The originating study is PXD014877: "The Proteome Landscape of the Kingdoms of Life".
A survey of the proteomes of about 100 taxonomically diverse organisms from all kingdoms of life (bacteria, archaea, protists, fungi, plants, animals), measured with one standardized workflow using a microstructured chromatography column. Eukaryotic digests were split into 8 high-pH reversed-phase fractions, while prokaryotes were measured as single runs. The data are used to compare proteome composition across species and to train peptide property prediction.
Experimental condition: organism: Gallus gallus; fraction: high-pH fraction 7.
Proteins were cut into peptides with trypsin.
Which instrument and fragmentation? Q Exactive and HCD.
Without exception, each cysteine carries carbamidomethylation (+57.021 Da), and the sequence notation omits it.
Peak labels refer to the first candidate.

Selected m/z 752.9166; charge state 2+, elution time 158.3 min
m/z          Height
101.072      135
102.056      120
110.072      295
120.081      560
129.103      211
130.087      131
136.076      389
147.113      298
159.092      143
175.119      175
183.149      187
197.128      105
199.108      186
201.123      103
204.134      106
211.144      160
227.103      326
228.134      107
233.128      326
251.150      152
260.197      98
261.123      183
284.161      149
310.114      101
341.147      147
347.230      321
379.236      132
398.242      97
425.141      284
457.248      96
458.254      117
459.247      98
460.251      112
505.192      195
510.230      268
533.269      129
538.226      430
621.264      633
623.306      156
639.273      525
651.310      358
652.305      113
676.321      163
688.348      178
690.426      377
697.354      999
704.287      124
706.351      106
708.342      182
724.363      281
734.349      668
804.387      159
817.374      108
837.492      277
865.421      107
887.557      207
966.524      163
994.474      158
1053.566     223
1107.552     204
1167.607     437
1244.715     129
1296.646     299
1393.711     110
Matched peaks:
ion	m/z
y1	147.113
y3	347.230
y8	887.557
y11	1244.715
b2	261.123
b4	505.192
y1-H2O	129.103
y1-NH3	130.087
a2	233.128
imm E	102.056
imm Y	136.076
Best hit: PYEDISIINITVK
Certainty: low, 60%
Neutral mass: 1503.819 Da